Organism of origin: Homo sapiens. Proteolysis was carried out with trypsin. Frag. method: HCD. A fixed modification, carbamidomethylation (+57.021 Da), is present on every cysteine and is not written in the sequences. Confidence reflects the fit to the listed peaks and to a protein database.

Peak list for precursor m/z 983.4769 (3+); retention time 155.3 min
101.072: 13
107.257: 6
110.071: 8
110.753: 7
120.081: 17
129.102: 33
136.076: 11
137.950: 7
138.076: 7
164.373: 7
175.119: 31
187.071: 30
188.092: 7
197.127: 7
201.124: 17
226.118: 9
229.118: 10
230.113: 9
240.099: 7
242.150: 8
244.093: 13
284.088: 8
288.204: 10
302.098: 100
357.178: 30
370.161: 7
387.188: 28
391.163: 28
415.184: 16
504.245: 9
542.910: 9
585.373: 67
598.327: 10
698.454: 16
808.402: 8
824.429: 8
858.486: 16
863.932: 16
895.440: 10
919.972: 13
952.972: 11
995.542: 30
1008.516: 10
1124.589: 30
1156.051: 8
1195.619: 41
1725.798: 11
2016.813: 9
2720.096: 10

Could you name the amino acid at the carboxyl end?
R (arginine).

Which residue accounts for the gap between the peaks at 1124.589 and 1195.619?
The separation is 71.030, consistent with alanine (A) at residue mass 71.037.

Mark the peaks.
ion	m/z
Q immonium	101.072
H immonium	110.071
F immonium	120.081
y1	175.119
b2	187.071
internal IS	201.124
internal DL	229.118
internal LQ	242.150
internal DQ	244.093
b3-H2O	284.088
y2	288.204
b3	302.098
internal DLQ	357.178
a4	387.188
internal QFD	391.163
b4	415.184
internal DLQF	504.245
y5	585.373
y6	698.454
y14++	808.402
y7	858.486
y16++	895.440
y8	995.542
y18++	1008.516
y9	1124.589
y10	1195.619

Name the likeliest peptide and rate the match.
GEDLQFDQLISSM[Oxidation]SSVAEHCLPSLLR
Confidence: 0.99

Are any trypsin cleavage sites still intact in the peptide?
None.

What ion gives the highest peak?
m/z 302.098 is due to b3, that is, the first 3 residues (GED), charge 1+.

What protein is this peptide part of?
Protein furry homolog-like (FRYL, O94915), residues 51 to 76.